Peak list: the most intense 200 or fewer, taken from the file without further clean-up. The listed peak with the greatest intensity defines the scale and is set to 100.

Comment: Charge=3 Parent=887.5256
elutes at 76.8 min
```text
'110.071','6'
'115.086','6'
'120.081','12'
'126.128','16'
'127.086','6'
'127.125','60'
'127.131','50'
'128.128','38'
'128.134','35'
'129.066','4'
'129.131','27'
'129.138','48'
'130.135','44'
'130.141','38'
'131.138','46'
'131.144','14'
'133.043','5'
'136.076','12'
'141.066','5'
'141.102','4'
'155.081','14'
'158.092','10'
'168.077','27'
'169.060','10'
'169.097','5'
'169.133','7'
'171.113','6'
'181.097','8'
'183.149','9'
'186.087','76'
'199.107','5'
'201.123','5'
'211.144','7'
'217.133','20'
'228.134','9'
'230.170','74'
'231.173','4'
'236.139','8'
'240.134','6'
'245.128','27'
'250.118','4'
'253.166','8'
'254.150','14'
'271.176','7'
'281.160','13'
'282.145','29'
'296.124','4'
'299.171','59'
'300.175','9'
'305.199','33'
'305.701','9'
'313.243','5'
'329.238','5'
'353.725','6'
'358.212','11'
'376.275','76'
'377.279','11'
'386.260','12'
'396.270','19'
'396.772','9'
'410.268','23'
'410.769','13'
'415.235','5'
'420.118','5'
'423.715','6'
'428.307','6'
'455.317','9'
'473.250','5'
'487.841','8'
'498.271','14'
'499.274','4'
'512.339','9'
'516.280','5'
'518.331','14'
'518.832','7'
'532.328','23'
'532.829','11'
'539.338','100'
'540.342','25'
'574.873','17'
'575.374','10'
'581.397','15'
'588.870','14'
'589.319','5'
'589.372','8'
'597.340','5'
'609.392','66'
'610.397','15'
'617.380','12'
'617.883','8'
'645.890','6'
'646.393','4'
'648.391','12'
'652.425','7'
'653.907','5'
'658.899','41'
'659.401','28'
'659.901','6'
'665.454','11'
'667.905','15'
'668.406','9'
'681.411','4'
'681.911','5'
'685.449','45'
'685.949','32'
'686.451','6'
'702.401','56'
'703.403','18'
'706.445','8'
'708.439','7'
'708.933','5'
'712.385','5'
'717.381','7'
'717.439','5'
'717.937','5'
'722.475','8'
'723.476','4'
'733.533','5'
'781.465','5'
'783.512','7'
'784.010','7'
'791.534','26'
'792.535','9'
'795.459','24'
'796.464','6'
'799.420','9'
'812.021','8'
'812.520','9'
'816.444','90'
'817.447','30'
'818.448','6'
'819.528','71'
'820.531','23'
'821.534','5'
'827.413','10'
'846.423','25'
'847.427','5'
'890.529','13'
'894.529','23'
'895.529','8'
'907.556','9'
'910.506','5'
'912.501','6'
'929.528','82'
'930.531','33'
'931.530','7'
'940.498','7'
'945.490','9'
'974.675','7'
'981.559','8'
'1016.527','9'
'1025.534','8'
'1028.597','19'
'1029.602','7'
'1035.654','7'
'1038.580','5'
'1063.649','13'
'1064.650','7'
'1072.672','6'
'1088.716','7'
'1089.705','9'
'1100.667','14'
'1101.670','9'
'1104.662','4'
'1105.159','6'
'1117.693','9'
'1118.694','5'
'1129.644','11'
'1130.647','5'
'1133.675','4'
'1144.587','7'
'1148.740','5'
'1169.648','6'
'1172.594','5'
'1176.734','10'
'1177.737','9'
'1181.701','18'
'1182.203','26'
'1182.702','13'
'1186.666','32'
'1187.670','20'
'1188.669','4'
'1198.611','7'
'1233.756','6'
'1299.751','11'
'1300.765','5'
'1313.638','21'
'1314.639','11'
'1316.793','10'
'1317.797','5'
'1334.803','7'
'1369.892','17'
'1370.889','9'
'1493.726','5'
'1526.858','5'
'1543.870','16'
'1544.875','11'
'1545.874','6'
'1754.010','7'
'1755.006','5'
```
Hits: {"QGIPGPK[+229.1629]PLPFLGTVLNYYK[+229.1629]": "99%"}
Calculated monoisotopic mass: 2659.5507 Da; Precursor error: +1.6 ppm; Intensity explained: 64%; Cleavages seen: 14 of 19; Residues whose order the peaks leave open: Q1-G2, P4-G5, P6-K7, P8-L9, P10-F11
Interpreted peaks: y1 +K[+229.1629] (376.275) | y2 +Y (539.338) | y3 +Y (702.401) | y4 +N (816.444) | y5 +L (929.528) | y6 +V (1028.597) | y7 +T (1129.644) | y8 +G (1186.666) | y9 +L (1299.751) | y11 +PF (1543.870) | y13 +PL (1754.010) | y15++ +PK[+229.1629] (1104.662) | y17++ +PG (1181.701) | b2 +QG (186.087) | b3 +I (299.171) | b7 (907.556) | b9 +PL (1117.693) | b11++ +PF (681.411) | y4-NH3 (799.420) | y5-NH3 (912.501) | y8-NH3 (1169.648) | y11-NH3 (1526.858) | b2-H2O (168.077) | b2-NH3 (169.060) | b3-H2O (281.160) | b3-NH3 (282.145) | b7-NH3 (890.529) | b9-NH3 (1100.667) | a2 (158.092) | a3 (271.176) | internal PG-CO (127.086) | internal PG (155.081) | internal GI (171.113) | internal IP-CO (183.149) | internal TV (201.123) | internal IP (211.144) | internal PF-CO (217.133) | internal LN (228.134) | internal PF (245.128) | internal LPF (358.212) | internal PFLG (415.235) | internal PK[+229.1629] (455.317) | internal GPK[+229.1629] (512.339) | internal PFLGT (516.280) | internal PGPK[+229.1629] (609.392) | internal PK[+229.1629]PL (665.454) | internal PGPK[+229.1629]P (706.445) | internal PGPK[+229.1629]PL (819.528) | imm F (120.081) | imm Y (136.076) | intact tag (230.170) | tag reporter (126.128) | tag reporter (127.125) | tag reporter (127.131) | tag reporter (128.128) | tag reporter (128.134) | tag reporter (129.131) | tag reporter (129.138) | tag reporter (130.135) | tag reporter (130.141) | tag reporter (131.138) | tag reporter (131.144) | intact tag isotope (231.173) | b3 isotope (300.175) | y1 isotope (377.279) | y2 isotope (540.342) | internal PGPK[+229.1629] isotope (610.397) | b11++ isotope (681.911) | y3 isotope (703.403) | y4 isotope (817.447) | y4 2nd isotope (818.448) | internal PGPK[+229.1629]PL isotope (820.531) | internal PGPK[+229.1629]PL 2nd isotope (821.534) | y5 isotope (930.531) | y5 2nd isotope (931.530) | y6 isotope (1029.602) | b9-NH3 isotope (1101.670) | y15++ isotope (1105.159) | b9 isotope (1118.694) | y7 isotope (1130.647) | y17++ isotope (1182.203) | y17++ 2nd isotope (1182.702) | y8 isotope (1187.670) | y8 2nd isotope (1188.669) | y9 isotope (1300.765) | y11 isotope (1544.875) | y11 2nd isotope (1545.874) | y13 isotope (1755.006)

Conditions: organism=Mus musculus. The enzyme used for digestion was trypsin. Acquisition: HCD on Orbitrap Exploris 240.